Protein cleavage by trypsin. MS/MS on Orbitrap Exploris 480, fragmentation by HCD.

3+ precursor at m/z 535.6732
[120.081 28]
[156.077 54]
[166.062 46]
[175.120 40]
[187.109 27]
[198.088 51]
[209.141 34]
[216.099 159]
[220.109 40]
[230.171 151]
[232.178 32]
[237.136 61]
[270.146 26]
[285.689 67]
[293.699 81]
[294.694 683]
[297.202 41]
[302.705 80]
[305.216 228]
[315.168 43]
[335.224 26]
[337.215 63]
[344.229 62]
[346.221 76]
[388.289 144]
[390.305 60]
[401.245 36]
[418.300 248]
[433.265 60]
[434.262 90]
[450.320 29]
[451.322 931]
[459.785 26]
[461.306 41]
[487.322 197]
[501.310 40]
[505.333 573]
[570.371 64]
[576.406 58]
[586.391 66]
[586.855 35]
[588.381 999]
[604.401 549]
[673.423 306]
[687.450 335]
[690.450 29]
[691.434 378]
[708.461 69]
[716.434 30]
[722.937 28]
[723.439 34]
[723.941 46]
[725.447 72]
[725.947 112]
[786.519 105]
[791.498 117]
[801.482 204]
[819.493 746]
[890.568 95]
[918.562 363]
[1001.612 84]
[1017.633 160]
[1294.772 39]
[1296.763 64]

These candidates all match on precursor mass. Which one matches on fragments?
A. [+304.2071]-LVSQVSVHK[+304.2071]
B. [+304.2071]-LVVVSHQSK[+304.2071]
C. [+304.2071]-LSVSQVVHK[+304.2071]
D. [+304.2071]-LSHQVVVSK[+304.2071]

C - [+304.2071]-LSVSQVVHK[+304.2071]. Counting the matched b and y ions gives 11 for A, 2 for B, 15 for C and 3 for D.

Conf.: 0.99
Ions assigned:
* 187.109 = internal-SV
* 198.088 = internal-SQ-H2O
* 209.141 = internal-VH-CO
* 216.099 = internal-SQ
* 237.136 = internal-VH
* 294.694 = y_2++
* 305.216 = whole tag
* 315.168 = internal-VSQ
* 344.229 = y_3++
* 390.305 = a_1
* 418.300 = b_1
* 451.322 = y_1
* 487.322 = b_2-H2O
* 501.310 = y_6++
* 505.333 = b_2
* 570.371 = y_2-H2O
* 576.406 = a_3
* 586.391 = b_3-H2O
* 588.381 = y_2
* 604.401 = b_3
* 673.423 = b_4-H2O
* 687.450 = y_3
* 691.434 = b_4
* 786.519 = y_4
* 791.498 = a_5
* 801.482 = b_5-H2O
* 819.493 = b_5
* 890.568 = a_6
* 918.562 = b_6
* 1001.612 = y_6
* 1017.633 = b_7